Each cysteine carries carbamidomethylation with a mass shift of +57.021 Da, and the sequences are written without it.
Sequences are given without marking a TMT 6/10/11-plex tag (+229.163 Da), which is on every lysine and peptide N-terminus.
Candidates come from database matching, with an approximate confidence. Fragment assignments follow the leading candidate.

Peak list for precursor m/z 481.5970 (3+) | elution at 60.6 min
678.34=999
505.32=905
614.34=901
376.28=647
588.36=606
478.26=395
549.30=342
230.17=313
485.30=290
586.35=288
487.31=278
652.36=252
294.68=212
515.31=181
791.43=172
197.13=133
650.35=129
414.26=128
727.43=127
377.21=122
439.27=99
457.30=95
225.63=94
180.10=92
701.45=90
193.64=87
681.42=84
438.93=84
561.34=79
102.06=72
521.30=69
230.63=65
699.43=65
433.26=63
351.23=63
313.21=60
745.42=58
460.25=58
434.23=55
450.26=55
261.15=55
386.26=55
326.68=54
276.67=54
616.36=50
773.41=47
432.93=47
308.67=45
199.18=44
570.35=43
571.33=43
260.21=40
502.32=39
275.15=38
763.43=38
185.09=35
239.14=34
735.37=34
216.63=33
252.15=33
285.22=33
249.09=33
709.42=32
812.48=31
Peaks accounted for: 376.28 y1 | 505.32 y2 | 652.36 y3 | 326.68 y3++ | 377.21 b1 | 478.26 b2 | 549.30 b3 | 678.34 b4 | 791.43 b5 | 487.31 y2-H2O | 588.36 y3-CH4SO | 294.68 y3-CH4SO++ | 701.45 y4-CH4SO | 414.26 b2-CH4SO | 460.25 b2-H2O | 485.30 b3-CH4SO | 614.34 b4-CH4SO | 727.43 b5-CH4SO | 773.41 b5-H2O | 450.26 a2 | 521.30 a3 | 650.35 a4 | 763.43 a5 | 102.06 imm. E | 230.17 cleaved tag
Call: M[+15.9949]TAEIM[+15.9949]EK
Confidence in the match: 99%
Mods: oxidation on M1 and oxidation on M6; Formula: C55[13C]8H109N11[15N]2O20S2; Calculated mass: 1441.7562 Da; Matched intensity: 74%; Bond coverage: 7 of 7; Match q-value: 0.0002; Protein: UPF0342 protein DSY1594 (DSY1594, Q24X59); Residues: 1-8

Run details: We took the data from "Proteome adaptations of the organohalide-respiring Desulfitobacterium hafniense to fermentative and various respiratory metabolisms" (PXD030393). Source species: Desulfitobacterium hafniense DCB-2. Sample conditions: strain: DCB-2; material: cells; extract: OFF-Gel peptide fraction; fraction: 01. The protease here was trypsin. Data were collected with HCD fragmentation on Orbitrap Fusion Lumos.